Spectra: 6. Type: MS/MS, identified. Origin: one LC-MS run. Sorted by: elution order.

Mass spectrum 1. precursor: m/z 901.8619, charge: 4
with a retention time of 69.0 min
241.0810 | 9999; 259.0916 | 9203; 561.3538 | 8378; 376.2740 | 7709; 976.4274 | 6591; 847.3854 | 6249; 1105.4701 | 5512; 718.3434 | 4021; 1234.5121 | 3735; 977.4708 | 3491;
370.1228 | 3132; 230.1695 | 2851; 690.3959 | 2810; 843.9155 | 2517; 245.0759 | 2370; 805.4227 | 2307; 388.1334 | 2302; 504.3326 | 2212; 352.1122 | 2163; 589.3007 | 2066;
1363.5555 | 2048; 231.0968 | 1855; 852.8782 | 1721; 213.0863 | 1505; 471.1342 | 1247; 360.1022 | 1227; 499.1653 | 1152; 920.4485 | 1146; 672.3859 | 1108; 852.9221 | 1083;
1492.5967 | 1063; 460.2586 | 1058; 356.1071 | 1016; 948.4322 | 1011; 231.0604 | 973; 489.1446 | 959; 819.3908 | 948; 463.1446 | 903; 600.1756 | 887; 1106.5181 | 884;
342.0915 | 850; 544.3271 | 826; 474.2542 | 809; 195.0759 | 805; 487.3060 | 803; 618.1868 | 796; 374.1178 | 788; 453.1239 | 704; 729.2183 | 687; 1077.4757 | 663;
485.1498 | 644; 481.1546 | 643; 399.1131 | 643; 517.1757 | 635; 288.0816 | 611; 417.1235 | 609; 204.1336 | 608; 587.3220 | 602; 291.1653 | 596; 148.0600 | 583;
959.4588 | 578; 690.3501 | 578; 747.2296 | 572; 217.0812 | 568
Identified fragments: int. EE-H2O = 241.0810, int. EE = 259.0916, y3 = 561.3538, y1 = 376.2740, b6 = 976.4274, b5 = 847.3854, b7 = 1105.4701, b4 = 718.3434, b8 = 1234.5121, y7 = 977.4708, int. EEE-H2O = 370.1228, intact tag = 230.1695, y4 = 690.3959, int. ED = 245.0759, y5 = 805.4227, int. EEE = 388.1334, y2 = 504.3326, b3 = 589.3007, b9 = 1363.5555, int. EE-CO = 231.0968, int. EDD = 360.1022, y6 = 920.4485, y4-H2O = 672.3859, b10 = 1492.5967, b2 = 460.2586, int. EED-H2O = 356.1071, a6 = 948.4322, int. DD = 231.0604, int. EEDD = 489.1446, a5 = 819.3908, y8 = 1106.5181, int. EDD-H2O = 342.0915, y3-NH3 = 544.3271, y2-NH3 = 487.3060, int. EED = 374.1178, a7 = 1077.4757, int. EEEE = 517.1757, int. GDD = 288.0816, int. EGDD = 417.1235, y7-H2O = 959.4588, a4 = 690.3501, int. ED-CO = 217.0812
Proposed peptide: [TMT6plex]-TEEEEEEEEEEEEDDEEEEGDDEGQK[TMT6plex] at M+2
Confidence: 0.99
Lower-ranked matches: nothing close
From protein: Apoptotic chromatin condensation inducer in the nucleus (ACIN1, Q9UKV3); Neutral mass: 3603.418 Da (M+2 peak)

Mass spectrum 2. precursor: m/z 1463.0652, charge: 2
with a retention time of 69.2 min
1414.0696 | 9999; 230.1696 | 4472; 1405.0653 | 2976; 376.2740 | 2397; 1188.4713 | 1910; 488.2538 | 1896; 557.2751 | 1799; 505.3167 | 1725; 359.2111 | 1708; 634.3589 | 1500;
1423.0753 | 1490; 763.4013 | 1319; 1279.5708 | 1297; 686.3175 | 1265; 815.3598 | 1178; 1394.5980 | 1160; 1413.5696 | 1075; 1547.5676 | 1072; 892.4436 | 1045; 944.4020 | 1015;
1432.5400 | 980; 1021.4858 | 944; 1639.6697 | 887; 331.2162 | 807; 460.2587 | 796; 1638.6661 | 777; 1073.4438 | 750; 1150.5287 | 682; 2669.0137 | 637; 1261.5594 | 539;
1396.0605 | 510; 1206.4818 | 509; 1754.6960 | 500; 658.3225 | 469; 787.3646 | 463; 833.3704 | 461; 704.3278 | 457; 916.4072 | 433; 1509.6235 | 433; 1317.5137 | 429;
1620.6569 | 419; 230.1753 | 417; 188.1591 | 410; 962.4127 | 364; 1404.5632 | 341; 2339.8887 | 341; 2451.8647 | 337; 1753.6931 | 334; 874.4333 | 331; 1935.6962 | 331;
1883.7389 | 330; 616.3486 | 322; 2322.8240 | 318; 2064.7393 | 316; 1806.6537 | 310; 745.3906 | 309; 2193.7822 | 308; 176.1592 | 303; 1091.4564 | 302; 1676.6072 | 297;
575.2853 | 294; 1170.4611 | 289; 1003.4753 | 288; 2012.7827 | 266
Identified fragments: p-H3PO4++ M+1 = 1414.0696, intact tag = 230.1696, y1 = 376.2740, b8-H3PO4 = 1188.4713, b2 = 488.2538, b3-H3PO4 = 557.2751, y2 = 505.3167, b1 = 359.2111, y3 = 634.3589, y4 = 763.4013, y8 = 1279.5708, b4-H3PO4 = 686.3175, b5-H3PO4 = 815.3598, y9 = 1394.5980, p-H3PO4++ = 1413.5696, b11-H3PO4 = 1547.5676, y5 = 892.4436, b6-H3PO4 = 944.4020, b10-H3PO4 = 1432.5400, y6 = 1021.4858, y11 M+1 = 1639.6697, a1 = 331.2162, a2 = 460.2587, y11 = 1638.6661, b7-H3PO4 = 1073.4438, y7 = 1150.5287, y8-H2O = 1261.5594, y12 M+1 = 1754.6960, y10 = 1509.6235, b9-H3PO4 = 1317.5137, y11-H2O = 1620.6569, y12 = 1753.6931, y5-H2O = 874.4333, y3-H2O = 616.3486, y4-H2O = 745.3906, b12-H3PO4 = 1676.6072, y6-H2O = 1003.4753
Proposed peptide: [TMT6plex]-EES[Phospho]EEEEDEDDEEEEEEEK[TMT6plex] at M+1
Confidence: 0.99
Lower-ranked matches: nothing close
From protein: Protein DEK (DEK, P35659); Neutral mass: 2924.116 Da (M+1 peak)

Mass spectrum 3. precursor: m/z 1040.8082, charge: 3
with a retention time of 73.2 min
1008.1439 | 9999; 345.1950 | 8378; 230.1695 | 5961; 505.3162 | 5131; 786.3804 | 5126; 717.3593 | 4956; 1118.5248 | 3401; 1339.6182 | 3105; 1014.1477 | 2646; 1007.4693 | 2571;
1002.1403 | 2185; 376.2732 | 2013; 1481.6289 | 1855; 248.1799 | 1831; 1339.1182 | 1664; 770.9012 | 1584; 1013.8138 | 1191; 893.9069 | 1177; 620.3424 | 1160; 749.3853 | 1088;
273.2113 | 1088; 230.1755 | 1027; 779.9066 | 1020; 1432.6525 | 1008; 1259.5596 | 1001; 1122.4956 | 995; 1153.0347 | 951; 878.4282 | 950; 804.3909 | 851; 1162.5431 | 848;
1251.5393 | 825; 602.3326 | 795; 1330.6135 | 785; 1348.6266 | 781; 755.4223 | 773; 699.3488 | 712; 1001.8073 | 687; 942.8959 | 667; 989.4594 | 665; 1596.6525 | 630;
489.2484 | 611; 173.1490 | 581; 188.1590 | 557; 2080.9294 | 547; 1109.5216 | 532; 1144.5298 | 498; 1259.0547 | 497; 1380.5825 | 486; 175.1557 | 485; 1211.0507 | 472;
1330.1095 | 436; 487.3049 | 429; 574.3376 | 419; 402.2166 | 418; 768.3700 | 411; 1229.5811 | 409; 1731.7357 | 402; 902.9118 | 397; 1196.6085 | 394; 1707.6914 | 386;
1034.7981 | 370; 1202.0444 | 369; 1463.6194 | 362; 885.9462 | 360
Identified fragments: b1 = 345.1950, intact tag = 230.1695, y2 = 505.3162, b6-H3PO4 = 786.3804, b5 = 717.3593, y15++ = 1118.5248, y20-H3PO4++ M+1 = 1339.6182, y6 = 1007.4693, y1 = 376.2732, y10 = 1481.6289, y20-H3PO4++ = 1339.1182, b11-H3PO4++ = 770.9012, y3 = 620.3424, y4 = 749.3853, b19-H3PO4++ M+1 = 1259.5596, y7 = 1122.4956, y16-H3PO4++ = 1153.0347, y5 = 878.4282, y8 = 1251.5393, b4 = 602.3326, int. PGK[TMT6plex]QD = 755.4223, b5-H2O = 699.3488, y6-H2O = 989.4594, y11 = 1596.6525, b3 = 489.2484, y15-H2O++ = 1109.5216, b19-H3PO4++ = 1259.0547, y9 = 1380.5825, y2-H2O = 487.3049, a4 = 574.3376, b2 = 402.2166, y12-NH3 = 1707.6914, p-NH3+++ = 1034.7981, y10-H2O = 1463.6194, b13-H3PO4++ = 885.9462
Proposed peptide: [TMT6plex]-N[Deamidated]GSLDS[Phospho]PGK[TMT6plex]QDTEEDEEEDEK[TMT6plex] at M+1
Confidence: 0.90
Lower-ranked matches: nothing close
From protein: Nuclear migration protein nudC (NUDC, Q9Y266); Neutral mass: 3119.403 Da (M+1 peak)

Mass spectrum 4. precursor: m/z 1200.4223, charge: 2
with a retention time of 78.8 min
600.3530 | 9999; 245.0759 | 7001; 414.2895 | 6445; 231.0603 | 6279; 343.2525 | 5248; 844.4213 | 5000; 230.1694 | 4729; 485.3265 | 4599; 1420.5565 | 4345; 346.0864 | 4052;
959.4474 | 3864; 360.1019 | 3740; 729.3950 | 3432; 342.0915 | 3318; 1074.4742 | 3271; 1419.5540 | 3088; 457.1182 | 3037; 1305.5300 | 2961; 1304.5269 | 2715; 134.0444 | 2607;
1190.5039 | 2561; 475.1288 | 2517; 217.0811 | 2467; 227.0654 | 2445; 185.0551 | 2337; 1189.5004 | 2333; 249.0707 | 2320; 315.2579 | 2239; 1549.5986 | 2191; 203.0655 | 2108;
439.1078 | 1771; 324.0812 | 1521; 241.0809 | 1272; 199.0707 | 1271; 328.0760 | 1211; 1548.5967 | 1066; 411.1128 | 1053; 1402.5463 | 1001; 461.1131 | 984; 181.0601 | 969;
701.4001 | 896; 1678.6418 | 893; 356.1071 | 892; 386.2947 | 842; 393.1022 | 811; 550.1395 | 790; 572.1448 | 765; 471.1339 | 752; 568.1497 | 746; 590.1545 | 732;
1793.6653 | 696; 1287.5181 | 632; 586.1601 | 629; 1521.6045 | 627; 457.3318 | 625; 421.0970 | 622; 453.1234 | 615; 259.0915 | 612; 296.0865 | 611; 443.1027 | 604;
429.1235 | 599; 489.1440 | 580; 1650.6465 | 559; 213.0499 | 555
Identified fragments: b4 = 600.3530, int. DE = 245.0759, b2 = 414.2895, y2-H2O = 231.0603, b1 = 343.2525, b6 = 844.4213, intact tag = 230.1694, b3 = 485.3265, b11 M+1 = 1420.5565, int. DDD = 346.0864, b7 = 959.4474, y3-H2O = 360.1019, b5 = 729.3950, b8 = 1074.4742, b11 = 1419.5540, b10 M+1 = 1305.5300, b10 = 1304.5269, y1 = 134.0444, b9 M+1 = 1190.5039, y4-H2O = 475.1288, int. DE-CO = 217.0811, int. DE-H2O = 227.0654, b9 = 1189.5004, y2 = 249.0707, a1 = 315.2579, int. EE-H2O = 241.0809, b12 = 1548.5967, int. DDDD = 461.1131, a5 = 701.4001, a2 = 386.2947, y5-H2O = 590.1545, a3 = 457.3318, int. EE = 259.0915, int. DDEE = 489.1440
Proposed peptide: [TMT6plex]-LAADEDDDDDDEEDDDEDD
Confidence: 0.99
Lower-ranked matches: nothing close
From protein: Nucleophosmin (NPM1, P06748); Neutral mass: 2398.830 Da; Cleavage: one end was not made by the enzyme

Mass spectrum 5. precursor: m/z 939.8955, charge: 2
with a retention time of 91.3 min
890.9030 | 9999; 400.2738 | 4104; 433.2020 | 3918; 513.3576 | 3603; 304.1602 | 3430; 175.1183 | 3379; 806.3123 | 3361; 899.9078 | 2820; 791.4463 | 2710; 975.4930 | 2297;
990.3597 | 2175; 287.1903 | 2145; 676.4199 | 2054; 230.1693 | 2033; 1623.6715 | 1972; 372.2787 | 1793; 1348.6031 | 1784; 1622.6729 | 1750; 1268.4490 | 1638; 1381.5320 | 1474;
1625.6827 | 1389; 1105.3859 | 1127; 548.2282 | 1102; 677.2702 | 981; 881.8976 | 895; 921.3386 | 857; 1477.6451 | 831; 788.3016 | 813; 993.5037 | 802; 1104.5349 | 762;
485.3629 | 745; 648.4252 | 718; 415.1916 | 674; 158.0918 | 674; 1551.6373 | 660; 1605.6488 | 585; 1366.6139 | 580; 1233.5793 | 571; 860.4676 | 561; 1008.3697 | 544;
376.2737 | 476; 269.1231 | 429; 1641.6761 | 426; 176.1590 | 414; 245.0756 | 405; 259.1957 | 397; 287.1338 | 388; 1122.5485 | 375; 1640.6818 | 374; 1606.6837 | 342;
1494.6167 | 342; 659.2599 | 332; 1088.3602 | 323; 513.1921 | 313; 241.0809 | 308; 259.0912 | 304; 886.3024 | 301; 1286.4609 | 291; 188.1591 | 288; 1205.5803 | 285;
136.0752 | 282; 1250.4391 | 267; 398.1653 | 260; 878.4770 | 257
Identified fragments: p-H3PO4++ = 890.9030, b2 = 400.2738, y3 = 433.2020, b3 = 513.3576, y2 = 304.1602, y1 = 175.1183, y6 = 806.3123, b5 = 791.4463, b7-H3PO4 = 975.4930, y8-H3PO4 = 990.3597, b1 = 287.1903, b4 = 676.4199, intact tag = 230.1693, a2 = 372.2787, b10-H3PO4 = 1348.6031, y10-H3PO4 = 1268.4490, y11-H3PO4 = 1381.5320, y9-H3PO4 = 1105.3859, y4 = 548.2282, y5 = 677.2702, y7 = 921.3386, b11-H3PO4 = 1477.6451, y6-H2O = 788.3016, b8-H3PO4 = 1104.5349, a3 = 485.3629, a4 = 648.4252, y3-H2O = 415.1916, y1-NH3 = 158.0918, b9-H3PO4 = 1233.5793, b6-H3PO4 = 860.4676, int. DE = 245.0756, a1 = 259.1957, y2-NH3 = 287.1338, b12-H3PO4 = 1606.6837, y12-H3PO4 = 1494.6167, y5-H2O = 659.2599, int. EE-H2O = 241.0809, int. EE = 259.0912, immonium Y = 136.0752
Proposed peptide: [TMT6plex]-GLLYDS[Phospho]DEEDEER
Confidence: 0.99
Lower-ranked matches: nothing close
From protein: DNA replication licensing factor MCM2 (MCM2, P49736); Neutral mass: 1877.776 Da

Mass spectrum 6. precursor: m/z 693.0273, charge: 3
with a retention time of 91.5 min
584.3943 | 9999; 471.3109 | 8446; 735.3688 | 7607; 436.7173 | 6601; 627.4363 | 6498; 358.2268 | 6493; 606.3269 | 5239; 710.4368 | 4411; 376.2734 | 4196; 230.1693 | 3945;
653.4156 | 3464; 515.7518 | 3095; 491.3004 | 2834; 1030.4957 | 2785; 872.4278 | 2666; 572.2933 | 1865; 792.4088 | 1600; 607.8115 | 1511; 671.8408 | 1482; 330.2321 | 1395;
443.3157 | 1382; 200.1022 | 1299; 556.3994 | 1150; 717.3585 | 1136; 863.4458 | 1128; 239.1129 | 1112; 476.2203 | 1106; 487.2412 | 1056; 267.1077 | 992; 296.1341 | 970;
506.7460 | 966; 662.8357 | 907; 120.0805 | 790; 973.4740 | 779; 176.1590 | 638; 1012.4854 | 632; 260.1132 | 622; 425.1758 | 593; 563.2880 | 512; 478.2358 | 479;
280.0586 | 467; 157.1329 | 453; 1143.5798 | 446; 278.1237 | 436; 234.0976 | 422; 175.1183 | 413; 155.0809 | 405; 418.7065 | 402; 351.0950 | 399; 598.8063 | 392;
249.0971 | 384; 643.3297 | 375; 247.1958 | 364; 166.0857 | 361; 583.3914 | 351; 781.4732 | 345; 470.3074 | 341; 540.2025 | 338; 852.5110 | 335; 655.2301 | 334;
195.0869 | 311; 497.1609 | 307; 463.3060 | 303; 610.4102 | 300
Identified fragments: b3 = 584.3943, b2 = 471.3109, y4 = 735.3688, y5++ = 436.7173, b1 = 358.2268, y3 = 606.3269, y1 = 376.2734, intact tag = 230.1693, y7++ = 515.7518, y2 = 491.3004, y7 = 1030.4957, y5 = 872.4278, y8++ = 572.2933, b5 = 792.4088, y9++ = 607.8115, a1 = 330.2321, a2 = 443.3157, int. GAA = 200.1022, a3 = 556.3994, y4-H2O = 717.3585, b6 = 863.4458, int. TH = 239.1129, y6++ = 487.2412, int. HE = 267.1077, int. GTH = 296.1341, y7-H2O++ = 506.7460, y6 = 973.4740, y7-H2O = 1012.4854, int. GTHE = 425.1758, y8-H2O++ = 563.2880, y6-H2O++ = 478.2358, int. C[Trioxidation]GA = 280.0586, y8 = 1143.5798, int. GTH-H2O = 278.1237, int. C[Trioxidation]GAA = 351.0950, y9-H2O++ = 598.8063, int. HE-H2O = 249.0971, y10++ = 643.3297, int. HEDD = 497.1609
Proposed peptide: [TMT6plex]-QLLC[Trioxidation]GAAIGTHEDDK[TMT6plex]
Confidence: 0.90
Lower-ranked matches: nothing close
From protein: Inosine-5'-monophosphate dehydrogenase 2 (IMPDH2, P12268); Neutral mass: 2076.060 Da

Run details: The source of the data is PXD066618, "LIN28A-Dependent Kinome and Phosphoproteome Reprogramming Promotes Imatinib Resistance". Sample origin: Homo sapiens. The study compares the proteome and phosphoproteome of the K562 chronic myeloid leukemia cell line with an imatinib-resistant derivative (ImR), cultured with or without imatinib, to find mediators of tyrosine kinase inhibitor resistance. Further TMT plexes compare ImR cells with LIN28A shRNA knockdown against scrambled control, and K562 cells overexpressing LIN28A against empty vector. Each run is a high-pH fraction of one multiplexed TMT-11plex pool, so conditions are mixed within each run. Sample details: material: cells; medium: IMDM with GlutaMAX and 10% fetal bovine serum; extract: pSer/pThr phosphopeptides (Ti4+-IMAC). Proteins were subjected to digestion with trypsin. Mass spectrometer Q Exactive Plus, fragmentation HCD.